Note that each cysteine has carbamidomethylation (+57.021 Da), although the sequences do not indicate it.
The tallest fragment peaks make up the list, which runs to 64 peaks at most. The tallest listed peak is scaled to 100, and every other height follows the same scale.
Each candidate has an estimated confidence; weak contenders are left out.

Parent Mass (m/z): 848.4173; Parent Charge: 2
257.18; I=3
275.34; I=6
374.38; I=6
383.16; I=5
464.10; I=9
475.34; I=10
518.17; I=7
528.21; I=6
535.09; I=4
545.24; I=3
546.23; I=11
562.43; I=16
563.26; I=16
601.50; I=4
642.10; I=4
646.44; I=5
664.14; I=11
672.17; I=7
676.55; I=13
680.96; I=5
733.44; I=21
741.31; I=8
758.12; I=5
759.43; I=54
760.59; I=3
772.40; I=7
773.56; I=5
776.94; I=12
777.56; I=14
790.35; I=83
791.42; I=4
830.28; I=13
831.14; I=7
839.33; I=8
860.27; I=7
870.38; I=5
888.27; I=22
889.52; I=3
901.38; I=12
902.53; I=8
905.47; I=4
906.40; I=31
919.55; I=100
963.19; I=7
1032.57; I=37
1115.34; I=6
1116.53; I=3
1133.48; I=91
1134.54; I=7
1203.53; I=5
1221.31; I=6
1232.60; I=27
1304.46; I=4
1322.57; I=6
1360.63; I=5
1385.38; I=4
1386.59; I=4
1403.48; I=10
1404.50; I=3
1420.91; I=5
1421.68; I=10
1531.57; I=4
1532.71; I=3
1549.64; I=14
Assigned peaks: 919.55 y(9); 1133.48 y(11); 790.35 y(8); 759.43 b(7)-H2O; 1032.57 y(10); 906.40 b(8); 1232.60 y(12); 888.27 b(8)-H2O; 733.44 y(7); 563.26 b(5); 562.43 y(5); 1549.64 b(15); 777.56 b(7); 676.55 y(6); 901.38 y(9)-H2O; 664.14 b(6); 546.23 b(5)-NH3; 1403.48 b(14)-H2O; 1421.68 b(14); 475.34 y(4); 464.10 b(4); 902.53 y(9)-H2O iso1; 839.33 precursor-H2O²⁺; 772.40 y(8)-H2O; 1322.57 b(13); 275.34 y(2); 374.38 y(3); 1203.53 b(12)-H2O; 680.96 y(13)²⁺; 646.44 b(6)-H2O; 1360.63 y(13); 1304.46 b(13)-H2O; 1531.57 b(15)-H2O; 791.42 y(8) iso1; 889.52 b(8)-NH3; 760.59 b(7)-H2O iso1; 257.18 y(2)-H2O
Proposed sequence: N(+0.98)GYQVTIEGGNSTVQK [0.99]
Formula: C71H114N20O28
Share of listed intensity explained: 82%
Source protein: Type II secretion system protein (FXB42_03750, A0A5D0WTF1)
Location: 170-185
Taxon: Acetobacterium wieringae

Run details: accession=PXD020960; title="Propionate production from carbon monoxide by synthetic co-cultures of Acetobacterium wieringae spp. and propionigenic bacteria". The study's record names Acetobacterium wieringae and Anaerotignum neopropionicum DSM 3847. Recorded for this sample: strain: Acetobacterium wieringae strain JM + Anaerotignum neopropionicum DSM 3847; material: cell pellet; treatment: carbon monoxide with 20 mM acetate; medium: basal medium with 1 mM formate, 0.1 g/L yeast extract, 20 mM acetate, CO/N2/CO2 (50:30:20) headspace; time: day 15; extract: SDS lysate, in-gel trypsin digest; fraction: gel slice 4. The peptides come from proteins digested with trypsin. Measured on LTQ Orbitrap (CID). Fragment masses are of low resolution, good to about 0.5 m/z.